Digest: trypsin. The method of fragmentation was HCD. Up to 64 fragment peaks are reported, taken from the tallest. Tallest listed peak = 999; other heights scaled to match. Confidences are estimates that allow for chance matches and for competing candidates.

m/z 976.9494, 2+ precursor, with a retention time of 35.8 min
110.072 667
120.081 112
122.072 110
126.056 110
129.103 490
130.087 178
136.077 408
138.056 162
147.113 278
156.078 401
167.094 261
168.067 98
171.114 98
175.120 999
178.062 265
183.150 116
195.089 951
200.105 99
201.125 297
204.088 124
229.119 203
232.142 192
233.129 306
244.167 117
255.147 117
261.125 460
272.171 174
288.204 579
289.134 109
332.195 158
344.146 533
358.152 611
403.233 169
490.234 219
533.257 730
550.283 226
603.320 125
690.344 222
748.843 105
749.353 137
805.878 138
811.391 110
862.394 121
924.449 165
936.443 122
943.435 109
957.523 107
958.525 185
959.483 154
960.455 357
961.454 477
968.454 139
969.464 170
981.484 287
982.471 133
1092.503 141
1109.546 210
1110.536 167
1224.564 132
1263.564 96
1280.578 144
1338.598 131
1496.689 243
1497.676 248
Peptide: DLDIGTNDQGPHSLEEGR - 99%
PTMs: none
Calculated mass: 1951.8872 Da
Intensity explained: 32%
Bond coverage: 13 of 17
Neutral mass: 1951.884 Da
Ions assigned: {"110.072": "imm(H)", "175.120": "y1", "201.125": "a2", "229.119": "b2", "232.142": "y2", "344.146": "b3", "490.234": "y4", "603.320": "y5", "690.344": "y6", "748.843": "y14++", "924.449": "y8", "968.454": "prec-NH3++", "981.484": "y9", "1092.503": "y10-NH3", "1109.546": "y10", "1224.564": "y11", "1263.564": "b12", "1338.598": "y12", "1496.689": "y14"}